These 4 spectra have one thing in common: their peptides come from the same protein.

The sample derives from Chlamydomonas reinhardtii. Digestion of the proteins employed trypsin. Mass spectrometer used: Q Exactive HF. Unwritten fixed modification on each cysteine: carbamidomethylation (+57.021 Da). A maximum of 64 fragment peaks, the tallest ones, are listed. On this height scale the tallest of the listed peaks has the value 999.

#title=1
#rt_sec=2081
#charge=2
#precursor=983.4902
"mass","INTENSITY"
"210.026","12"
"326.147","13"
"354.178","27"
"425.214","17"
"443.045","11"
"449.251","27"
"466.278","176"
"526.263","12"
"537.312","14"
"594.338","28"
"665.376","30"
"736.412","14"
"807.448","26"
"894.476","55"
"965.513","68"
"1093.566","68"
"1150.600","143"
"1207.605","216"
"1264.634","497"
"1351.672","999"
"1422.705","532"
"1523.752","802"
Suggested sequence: AGGASVTASGGGGAASAAAGAPPPR
Estimated confidence: secure
Other contenders: none
What each peak is: b5-H2O (326.147); b6-H2O (425.214); y4-NH3 (449.251); y4 (466.278); b7-H2O (526.263); y5 (537.312); y6 (594.338); y7 (665.376); y8 (736.412); y9 (807.448); y10 (894.476); y11 (965.513); y13 (1093.566); y14 (1150.600); y15 (1207.605); y16 (1264.634); y17 (1351.672); y18 (1422.705); y19 (1523.752)

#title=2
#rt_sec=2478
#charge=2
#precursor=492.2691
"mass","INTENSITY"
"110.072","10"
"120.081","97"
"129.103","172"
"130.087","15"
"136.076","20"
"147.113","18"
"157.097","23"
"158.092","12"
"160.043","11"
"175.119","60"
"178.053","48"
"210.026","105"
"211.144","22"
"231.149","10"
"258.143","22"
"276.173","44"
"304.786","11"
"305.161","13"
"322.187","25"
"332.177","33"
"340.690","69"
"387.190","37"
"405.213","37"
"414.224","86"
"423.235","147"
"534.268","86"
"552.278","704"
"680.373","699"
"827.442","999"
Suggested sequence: GVFKETFR
Estimated confidence: secure
Other contenders: none
What each peak is: immonium F (120.081); a2 (129.103); b2 (157.097); y1-NH3 (158.092); y1 (175.119); internal-KE (258.143); a3 (276.173); y2-NH3 (305.161); y2 (322.187); y5-NH3++ (332.177); y5++ (340.690); b7++ (405.213); y6++ (414.224); y3 (423.235); y4-H2O (534.268); y4 (552.278); y5 (680.373); y6 (827.442)

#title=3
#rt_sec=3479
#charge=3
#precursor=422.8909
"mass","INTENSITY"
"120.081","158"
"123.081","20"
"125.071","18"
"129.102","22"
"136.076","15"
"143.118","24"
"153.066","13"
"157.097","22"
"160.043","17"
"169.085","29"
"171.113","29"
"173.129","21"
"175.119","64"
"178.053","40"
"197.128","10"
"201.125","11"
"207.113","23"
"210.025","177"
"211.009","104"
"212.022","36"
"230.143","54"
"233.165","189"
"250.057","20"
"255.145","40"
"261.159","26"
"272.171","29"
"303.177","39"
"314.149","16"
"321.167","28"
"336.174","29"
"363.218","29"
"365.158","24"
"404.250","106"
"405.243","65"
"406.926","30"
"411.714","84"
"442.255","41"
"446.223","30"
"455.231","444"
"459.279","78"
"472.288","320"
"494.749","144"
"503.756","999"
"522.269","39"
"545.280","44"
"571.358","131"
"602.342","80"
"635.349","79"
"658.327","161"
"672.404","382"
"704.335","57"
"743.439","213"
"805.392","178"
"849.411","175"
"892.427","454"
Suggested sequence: FLPSFTDRQR
Estimated confidence: secure
Other contenders: none
What each peak is: immonium F (120.081); y1 (175.119); y3++ (230.143); a2 (233.165); b2 (261.159); y2 (303.177); y8+++ (336.174); y6++ (411.714); y3-NH3 (442.255); y7-H2O++ (446.223); y7++ (455.231); y3 (459.279); y8-H2O++ (494.749); y8++ (503.756); y5-NH3 (658.327); internal-PSFTDR (704.335); y6-NH3 (805.392); y7-NH3 (892.427)

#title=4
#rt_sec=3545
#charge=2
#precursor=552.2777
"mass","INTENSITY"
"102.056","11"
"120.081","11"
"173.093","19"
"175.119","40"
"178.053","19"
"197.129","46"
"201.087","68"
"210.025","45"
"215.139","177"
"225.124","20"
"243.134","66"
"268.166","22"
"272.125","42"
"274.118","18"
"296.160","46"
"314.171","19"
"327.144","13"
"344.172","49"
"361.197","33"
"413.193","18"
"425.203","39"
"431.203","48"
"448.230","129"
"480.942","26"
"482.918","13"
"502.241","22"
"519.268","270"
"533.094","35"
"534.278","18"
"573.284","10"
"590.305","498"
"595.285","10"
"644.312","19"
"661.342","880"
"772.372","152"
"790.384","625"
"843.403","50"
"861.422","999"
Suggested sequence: ELAEAAASWR
Estimated confidence: secure
Other contenders: none
What each peak is: a1 (102.056); internal-AE-CO (173.093); y1 (175.119); internal-AE (201.087); a2 (215.139); b2-H2O (225.124); b2 (243.134); internal-AEA (272.125); internal-SW (274.118); b3-H2O (296.160); b3 (314.171); y2-NH3 (344.172); y2 (361.197); b4-H2O (425.203); y3-NH3 (431.203); y3 (448.230); y4-NH3 (502.241); y4 (519.268); y5 (590.305); y6-NH3 (644.312); y6 (661.342); y7-H2O (772.372); y7 (790.384); y8-H2O (843.403); y8 (861.422)

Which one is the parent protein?
Alpha-1,3/1,6-mannosyltransferase ALG2 (CHLRE_02g095147v5, A0A2K3E1V4).

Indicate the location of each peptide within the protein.
GVFKETFR (181-188), ELAEAAASWR (211-220), AGGASVTASGGGGAASAAAGAPPPR (264-288), FLPSFTDRQR (324-333).

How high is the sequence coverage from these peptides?
53 of 471 residues, which is 11%.